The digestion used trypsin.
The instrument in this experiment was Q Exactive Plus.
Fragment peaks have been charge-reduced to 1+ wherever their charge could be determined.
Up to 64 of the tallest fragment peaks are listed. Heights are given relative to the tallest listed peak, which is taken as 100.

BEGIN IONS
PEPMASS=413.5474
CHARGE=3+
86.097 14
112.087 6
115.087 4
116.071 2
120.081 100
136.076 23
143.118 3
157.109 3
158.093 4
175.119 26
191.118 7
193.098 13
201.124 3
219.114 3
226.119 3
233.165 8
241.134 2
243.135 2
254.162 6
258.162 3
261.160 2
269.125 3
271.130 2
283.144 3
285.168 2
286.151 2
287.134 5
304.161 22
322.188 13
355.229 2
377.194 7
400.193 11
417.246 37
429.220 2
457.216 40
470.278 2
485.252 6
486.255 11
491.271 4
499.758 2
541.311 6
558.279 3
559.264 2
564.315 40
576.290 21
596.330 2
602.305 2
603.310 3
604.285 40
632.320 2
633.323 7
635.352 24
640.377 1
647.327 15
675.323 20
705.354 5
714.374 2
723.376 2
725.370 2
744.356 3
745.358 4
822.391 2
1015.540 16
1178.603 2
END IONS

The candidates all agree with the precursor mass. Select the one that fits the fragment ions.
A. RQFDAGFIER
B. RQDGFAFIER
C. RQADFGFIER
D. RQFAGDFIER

Choice B (RQDGFAFIER).

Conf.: confident
Fragment matches:
86.097: L/I immonium
112.087: R-NH3 immonium
120.081: F immonium
157.109: y1-H2O
158.093: y1-NH3
175.119: y1
191.118: int(FA-CO)
219.114: int(FA)
233.165: int(FI-CO)
243.135: int(IE)
261.160: int(FI)
285.168: b2
286.151: y2-H2O
287.134: y2-NH3
304.161: y2
400.193: b3
417.246: y3
429.220: a4
457.216: b4
564.315: y4
576.290: a5
604.285: b5
635.352: y5
647.327: a6
675.323: b6
822.391: b7